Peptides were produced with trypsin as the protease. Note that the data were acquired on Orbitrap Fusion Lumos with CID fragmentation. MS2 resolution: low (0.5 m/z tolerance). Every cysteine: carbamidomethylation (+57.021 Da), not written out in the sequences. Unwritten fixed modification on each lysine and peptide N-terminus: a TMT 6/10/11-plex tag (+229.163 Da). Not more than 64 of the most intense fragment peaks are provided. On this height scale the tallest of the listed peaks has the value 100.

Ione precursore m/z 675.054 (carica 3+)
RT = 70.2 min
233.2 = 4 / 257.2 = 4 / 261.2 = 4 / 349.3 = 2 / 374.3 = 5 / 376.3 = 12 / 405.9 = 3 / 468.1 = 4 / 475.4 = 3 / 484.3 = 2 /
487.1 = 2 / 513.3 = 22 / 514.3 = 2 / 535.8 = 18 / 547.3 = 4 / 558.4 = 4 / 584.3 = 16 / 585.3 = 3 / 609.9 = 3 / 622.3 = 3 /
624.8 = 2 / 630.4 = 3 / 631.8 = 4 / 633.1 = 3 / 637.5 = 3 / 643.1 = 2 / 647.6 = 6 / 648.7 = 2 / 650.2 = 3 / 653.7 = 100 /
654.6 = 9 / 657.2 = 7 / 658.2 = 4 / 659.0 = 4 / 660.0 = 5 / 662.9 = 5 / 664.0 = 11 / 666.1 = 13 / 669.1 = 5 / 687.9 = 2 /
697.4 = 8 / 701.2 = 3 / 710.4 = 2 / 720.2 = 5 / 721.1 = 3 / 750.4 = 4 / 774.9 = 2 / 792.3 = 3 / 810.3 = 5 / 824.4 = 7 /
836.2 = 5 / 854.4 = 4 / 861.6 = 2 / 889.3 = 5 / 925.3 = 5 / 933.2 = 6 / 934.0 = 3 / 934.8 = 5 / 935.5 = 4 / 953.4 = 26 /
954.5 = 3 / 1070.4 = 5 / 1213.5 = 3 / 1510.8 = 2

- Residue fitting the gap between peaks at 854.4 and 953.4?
  The separation is 99.0, consistent with valine (V) at residue mass 99.1.

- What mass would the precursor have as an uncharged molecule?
  2022.140 Da, found by subtracting 1.00728 from the m/z and multiplying the difference by 3.

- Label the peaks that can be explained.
  y1 (376.3), y2 (513.3), y2(2+) (257.2), y3 (584.3), y4 (697.4), y7(2+) (535.8), b3 (547.3), b4 (710.4), b6 (854.4), b7 (953.4), b9 (1213.5), b10(2+) (664.0), b12 (1510.8), b7-H2O (935.5), y2+i (514.3), b7+i (954.5)

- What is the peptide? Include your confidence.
  M[Oxidation]GIYGSVPYLLAHK
How sure: confident, 99%
Lower-ranked matches: none found

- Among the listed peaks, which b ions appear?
  b3, b4, b6, b7, b9, b10 and b12.

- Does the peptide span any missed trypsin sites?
  Zero.